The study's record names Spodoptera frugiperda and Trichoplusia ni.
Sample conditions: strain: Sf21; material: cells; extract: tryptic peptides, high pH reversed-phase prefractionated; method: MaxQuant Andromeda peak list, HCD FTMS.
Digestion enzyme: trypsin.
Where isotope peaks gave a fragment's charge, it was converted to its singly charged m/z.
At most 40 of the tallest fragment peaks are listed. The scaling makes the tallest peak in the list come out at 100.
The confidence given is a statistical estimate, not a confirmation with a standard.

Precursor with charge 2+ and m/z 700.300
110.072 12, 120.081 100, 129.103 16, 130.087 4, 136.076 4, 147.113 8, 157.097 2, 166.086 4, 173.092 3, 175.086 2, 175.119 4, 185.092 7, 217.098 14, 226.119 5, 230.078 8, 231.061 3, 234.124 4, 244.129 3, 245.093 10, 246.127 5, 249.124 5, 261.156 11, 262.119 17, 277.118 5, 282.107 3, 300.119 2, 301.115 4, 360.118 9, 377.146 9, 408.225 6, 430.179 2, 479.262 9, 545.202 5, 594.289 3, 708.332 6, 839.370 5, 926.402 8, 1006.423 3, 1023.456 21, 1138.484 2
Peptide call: FNDPSMNDAFNK
Certainty: 99%
Other candidates: none in contention
Cleavages seen: 10 of 11
Assigned peaks: 120.081: imm F; 129.103: y1-H2O; 130.087: y1-NH3; 147.113: y1; 157.097: int. PS-CO; 185.092: int. PS; 230.078: int. ND; 234.124: a2; 244.129: y2-NH3; 245.093: b2-NH3; 261.156: y2; 262.119: b2; 282.107: int. DPS-H2O; 300.119: int. DPS; 301.115: int. NDA; 360.118: b3-NH3; 377.146: b3; 408.225: y3; 430.179: int. PSMN; 479.262: y4; 545.202: int. PSMND; 594.289: y5; 708.332: y6; 839.370: y7; 926.402: y8; 1006.423: y9-NH3; 1023.456: y9; 1138.484: y10